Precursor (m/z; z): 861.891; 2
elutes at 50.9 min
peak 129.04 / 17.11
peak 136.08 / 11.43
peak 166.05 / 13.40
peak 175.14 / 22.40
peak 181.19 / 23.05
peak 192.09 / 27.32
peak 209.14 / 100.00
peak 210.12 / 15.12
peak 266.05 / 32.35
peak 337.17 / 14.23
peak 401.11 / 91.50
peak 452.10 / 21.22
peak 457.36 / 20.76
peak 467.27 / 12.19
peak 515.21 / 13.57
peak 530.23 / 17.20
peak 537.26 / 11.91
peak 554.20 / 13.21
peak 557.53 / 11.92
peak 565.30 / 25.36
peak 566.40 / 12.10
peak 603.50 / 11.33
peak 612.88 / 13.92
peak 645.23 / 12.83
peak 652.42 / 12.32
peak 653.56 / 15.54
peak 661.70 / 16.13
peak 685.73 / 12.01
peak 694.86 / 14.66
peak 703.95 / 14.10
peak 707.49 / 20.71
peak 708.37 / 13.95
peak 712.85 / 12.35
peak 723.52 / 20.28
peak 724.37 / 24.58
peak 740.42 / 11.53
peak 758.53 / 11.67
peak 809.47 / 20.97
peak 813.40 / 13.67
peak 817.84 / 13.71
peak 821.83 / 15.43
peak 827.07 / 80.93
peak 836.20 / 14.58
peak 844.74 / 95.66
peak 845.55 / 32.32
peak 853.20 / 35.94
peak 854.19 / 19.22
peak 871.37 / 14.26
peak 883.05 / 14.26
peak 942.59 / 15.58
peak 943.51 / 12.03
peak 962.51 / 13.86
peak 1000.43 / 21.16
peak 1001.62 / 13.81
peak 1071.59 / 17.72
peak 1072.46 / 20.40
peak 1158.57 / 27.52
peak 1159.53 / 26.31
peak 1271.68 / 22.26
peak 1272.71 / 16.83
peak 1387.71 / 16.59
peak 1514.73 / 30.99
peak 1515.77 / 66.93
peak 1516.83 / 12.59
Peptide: AHGADLSAFEQEYER
ID confidence: confident
Calculated mass: 1721.7645 Da; Backbone bonds with an ion: 10 of 14; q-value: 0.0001; Neutral mass: 1721.767 Da
Annotated peaks:
175.14 → y1
467.27 → y3
724.37 → y5
1000.43 → y7
1071.59 → y8
1158.57 → y9
1271.68 → y10
1514.73 → y13
209.14 → b2
266.05 → b3
337.17 → b4
452.10 → b5
565.30 → b6
652.42 → b7
181.19 → a2
537.26 → a6
853.20 → prec-H2O++
136.08 → imm. Y
566.40 → b6 isotope
1001.62 → y7 isotope
1272.71 → y10 isotope

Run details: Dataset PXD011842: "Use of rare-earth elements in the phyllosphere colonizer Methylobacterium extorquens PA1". The sample comes from Methylorubrum extorquens PA1. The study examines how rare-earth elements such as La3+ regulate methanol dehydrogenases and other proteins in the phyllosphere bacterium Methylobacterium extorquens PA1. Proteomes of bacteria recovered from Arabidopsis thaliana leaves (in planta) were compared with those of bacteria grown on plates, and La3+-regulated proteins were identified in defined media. Sample details: strain: PA1; material: bacterial cells. Proteolytic enzyme: trypsin. Run on Orbitrap Fusion, fragmented with HCD. Fragment tolerance: 0.5 m/z.